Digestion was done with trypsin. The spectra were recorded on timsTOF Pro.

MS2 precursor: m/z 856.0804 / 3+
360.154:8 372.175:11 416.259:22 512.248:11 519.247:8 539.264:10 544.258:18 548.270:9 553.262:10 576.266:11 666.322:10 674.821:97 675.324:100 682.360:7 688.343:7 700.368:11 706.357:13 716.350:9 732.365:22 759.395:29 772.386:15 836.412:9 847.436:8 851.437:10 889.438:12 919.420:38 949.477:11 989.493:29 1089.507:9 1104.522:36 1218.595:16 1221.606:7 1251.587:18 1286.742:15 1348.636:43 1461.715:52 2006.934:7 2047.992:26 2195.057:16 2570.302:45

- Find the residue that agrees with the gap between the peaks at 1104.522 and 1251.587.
  The step is 147.065; phenylalanine (F) has residue mass 147.068 and matches it.

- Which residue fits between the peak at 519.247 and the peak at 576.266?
  It works out to 57.019, which fits glycine (G) (residue mass 57.021).

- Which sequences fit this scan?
  EEIFGPVM[+15.9949]SVLPFDTEDEVLQR
Estimated confidence: 99%
Alternative assignments: none close

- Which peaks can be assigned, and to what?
  416.259 is y3; 759.395 is y6; 989.493 is y8; 1104.522 is y9; 1251.587 is y10; 1348.636 is y11; 674.821 is y11^2+; 1461.715 is y12; 2047.992 is y18; 2195.057 is y19; 372.175 is b3; 519.247 is b4; 576.266 is b5; 772.386 is b7; 919.420 is b8; 1218.595 is b11; 1089.507 is y19-NH3^2+; 548.270 is a5; 360.154 is internal PFD; 675.324 is y11^2+ 13C

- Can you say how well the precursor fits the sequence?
  Compared with the calculated m/z (856.0842), the error amounts to -4.5 ppm.